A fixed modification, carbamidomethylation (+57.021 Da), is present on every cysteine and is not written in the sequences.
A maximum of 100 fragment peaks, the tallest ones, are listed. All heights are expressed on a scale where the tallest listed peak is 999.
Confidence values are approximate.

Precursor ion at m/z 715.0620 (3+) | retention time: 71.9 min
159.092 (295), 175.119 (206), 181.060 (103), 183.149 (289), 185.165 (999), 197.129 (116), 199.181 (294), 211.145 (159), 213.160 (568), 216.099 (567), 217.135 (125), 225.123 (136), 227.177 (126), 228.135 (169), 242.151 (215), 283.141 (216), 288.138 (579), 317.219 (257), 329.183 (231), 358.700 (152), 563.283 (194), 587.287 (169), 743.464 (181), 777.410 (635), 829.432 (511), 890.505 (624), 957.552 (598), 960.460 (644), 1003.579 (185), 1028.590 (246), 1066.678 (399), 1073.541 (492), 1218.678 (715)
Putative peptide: [Gln->pyro-Glu]-QQPHLLEMLIQLPANSVTK (strong)
Chemical formula: C96H159N25O28S | Calculated monoisotopic mass: 2142.1507 Da | Precursor error: +6.3 ppm | Cleavages seen: 6 of 18 | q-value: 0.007 | Organism: Mus musculus | Observed mass: 2142.164 Da | Order not shown by the fragments: Q1-L5, L6-E7, Q11-L12, P13-K19
Annotated peaks:
358.700,y7²⁺
957.552,y9
587.287,b5
829.432,b7
960.460,b8
1073.541,b9
283.141,internal-PAN

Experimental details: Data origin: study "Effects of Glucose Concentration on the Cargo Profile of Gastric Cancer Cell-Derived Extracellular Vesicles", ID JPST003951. Species of origin: Mus musculus. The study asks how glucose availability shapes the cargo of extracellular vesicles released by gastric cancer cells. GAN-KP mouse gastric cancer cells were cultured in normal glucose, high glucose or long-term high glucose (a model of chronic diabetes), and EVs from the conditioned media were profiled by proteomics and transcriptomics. Sample conditions: strain: GAN-KP gastric cancer cells; material: extracellular vesicles from conditioned medium. Digest: trypsin. Instrument for these spectra: Q Exactive.